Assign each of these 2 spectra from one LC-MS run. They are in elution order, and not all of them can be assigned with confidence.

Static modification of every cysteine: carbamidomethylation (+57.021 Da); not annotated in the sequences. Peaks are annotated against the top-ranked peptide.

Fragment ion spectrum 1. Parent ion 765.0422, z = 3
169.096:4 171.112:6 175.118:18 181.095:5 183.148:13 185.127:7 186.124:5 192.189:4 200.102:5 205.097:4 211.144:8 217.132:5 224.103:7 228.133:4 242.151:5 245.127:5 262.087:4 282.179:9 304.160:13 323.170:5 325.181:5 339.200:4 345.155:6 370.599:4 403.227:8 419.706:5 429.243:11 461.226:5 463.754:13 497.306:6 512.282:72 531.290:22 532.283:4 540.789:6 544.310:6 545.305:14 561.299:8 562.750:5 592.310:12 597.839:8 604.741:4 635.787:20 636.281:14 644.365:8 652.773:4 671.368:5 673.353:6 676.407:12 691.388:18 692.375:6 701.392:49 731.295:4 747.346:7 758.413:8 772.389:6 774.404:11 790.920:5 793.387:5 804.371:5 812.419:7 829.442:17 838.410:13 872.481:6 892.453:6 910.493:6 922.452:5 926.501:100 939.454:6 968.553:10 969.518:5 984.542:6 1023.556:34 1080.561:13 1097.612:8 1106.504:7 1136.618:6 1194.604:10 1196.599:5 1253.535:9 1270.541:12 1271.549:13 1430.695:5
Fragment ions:
y1 +R: 175.118
y2 +E: 304.160
b2 +FP: 245.127
b4 +LA: 429.243
b5 +Y: 592.310
b6 +V: 691.388
b7 +M(ox): 838.410
b8 +T: 939.454
b11 +CNG: 1270.541
b11-17: 1253.535
a2: 217.132
b11 13C: 1271.549
Candidates:
#1 FPLAYVM(ox)TCNGPPHGIQSER via the M+3 peak - 0.40
#2 FPLAYVM(ox)TCN(deam)GPPHGIQSER via the M+2 peak - 0.05
Either deamidation, or the instrument picked a heavier isotope.

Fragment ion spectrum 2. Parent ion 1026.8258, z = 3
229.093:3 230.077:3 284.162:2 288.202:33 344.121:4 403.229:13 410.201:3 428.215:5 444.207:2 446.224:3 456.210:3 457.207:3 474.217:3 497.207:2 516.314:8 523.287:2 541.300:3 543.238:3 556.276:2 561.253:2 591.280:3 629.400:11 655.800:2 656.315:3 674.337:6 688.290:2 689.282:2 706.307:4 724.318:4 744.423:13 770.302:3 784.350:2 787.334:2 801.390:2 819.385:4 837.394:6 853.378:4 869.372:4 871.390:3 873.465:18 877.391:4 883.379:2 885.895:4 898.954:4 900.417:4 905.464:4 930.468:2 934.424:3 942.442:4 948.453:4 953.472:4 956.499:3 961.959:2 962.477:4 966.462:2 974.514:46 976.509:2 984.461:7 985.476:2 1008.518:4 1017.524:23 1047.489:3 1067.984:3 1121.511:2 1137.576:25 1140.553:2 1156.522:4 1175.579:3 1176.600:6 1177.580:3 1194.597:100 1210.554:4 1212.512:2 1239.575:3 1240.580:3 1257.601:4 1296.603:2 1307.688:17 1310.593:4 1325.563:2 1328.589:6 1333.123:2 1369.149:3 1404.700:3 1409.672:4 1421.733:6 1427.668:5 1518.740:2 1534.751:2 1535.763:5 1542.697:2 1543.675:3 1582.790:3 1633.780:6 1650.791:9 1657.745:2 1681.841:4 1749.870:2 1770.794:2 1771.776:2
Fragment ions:
y2 +LR: 288.202
y3 +D: 403.229
y4 +L: 516.314
y5 +L: 629.400
y6 +D: 744.423
y7 +E: 873.465
y8 +T: 974.514
y9 +Y: 1137.576
y10 +G: 1194.597
y11 +L: 1307.688
y12 +N: 1421.733
y13 +N: 1535.763
y14 +D: 1650.791
y15 +V: 1749.870
y19^2: 1047.489
b5: 446.224
b7 +LD: 674.337
b8 +Y: 837.394
b9 +F: 984.461
b11 +GD: 1156.522
b13 +TA: 1328.589
b14 +V: 1427.668
b15 +D: 1542.697
b17 +NN: 1770.794
y8-18: 956.499
y10-18: 1176.600
y10-17: 1177.580
y12-17: 1404.700
y13-17: 1518.740
y14-17: 1633.780
b3-18: 284.162
b5-18: 428.215
b6-18: 541.300
b7-18: 656.315
b8-18: 819.385
b9-18: 966.462
b13-18: 1310.593
b14-18: 1409.672
int(NN): 229.093
int(DN): 230.077
int(DNN): 344.121
Candidates:
#1 ISTGSLDYFGDTAVDNNLGYTEDLLDLR via the M+1 peak - 0.99
Formula: C134H205N33O50 | Theoretical neutral mass: 3076.4513 Da | Bond coverage: 19 of 27 | Order not shown by the fragments: I1-S5, L6-D7, G10-D11, T12-A13, L27-R28

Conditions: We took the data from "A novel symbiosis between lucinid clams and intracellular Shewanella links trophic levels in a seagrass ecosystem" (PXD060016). Experimental condition: organism: Loripes orbiculatus with symbionts (Candidatus Thiodiazotropha taylori, Shewanella sp.); material: gill tissue; setting: intertidal seagrass sediment. The enzyme used for digestion was trypsin. Mass spectrometer Q Exactive HF, fragmentation HCD.